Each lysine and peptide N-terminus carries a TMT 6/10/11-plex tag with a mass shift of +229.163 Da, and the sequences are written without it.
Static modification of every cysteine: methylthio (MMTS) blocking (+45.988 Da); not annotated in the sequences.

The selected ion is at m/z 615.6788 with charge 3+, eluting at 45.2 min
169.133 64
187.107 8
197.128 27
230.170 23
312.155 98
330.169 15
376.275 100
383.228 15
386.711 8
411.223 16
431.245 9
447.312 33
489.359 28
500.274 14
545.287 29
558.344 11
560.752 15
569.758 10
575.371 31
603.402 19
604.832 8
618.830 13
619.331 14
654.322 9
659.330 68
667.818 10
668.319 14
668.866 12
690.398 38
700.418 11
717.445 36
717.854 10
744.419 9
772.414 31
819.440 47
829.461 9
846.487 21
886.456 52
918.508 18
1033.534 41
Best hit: SNNNLNLENNIK - high
Formula: C72[13C]8H135N21[15N]2O26
Monoisotopic mass: 1844.0158 Da
Precursor error: -0.6 ppm
Matched intensity: 43%
Bond coverage: 10 of 11
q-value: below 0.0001
Stretches of unproven order: S1-N2
Labelled peaks: cleaved tag = 230.170, y1 = 376.275, b2 = 431.245, y2 = 489.359, b3 = 545.287, y3 = 603.402, b4 = 659.330, y4-NH3 = 700.418, y4 = 717.445, a5 = 744.419, b5 = 772.414, y5-NH3 = 829.461, y5 = 846.487, b6 = 886.456

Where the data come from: Taxonomy: Mus musculus. Sample conditions: strain: C57BL/6J; material: quadriceps muscle; extract: TiO2 phosphopeptide enrichment (acetyl-lysine flow-through); sex: female; mixed groups: young, aged, aged + Corylin, pooled reference. enzyme=trypsin. Instrument used: Orbitrap Fusion Lumos.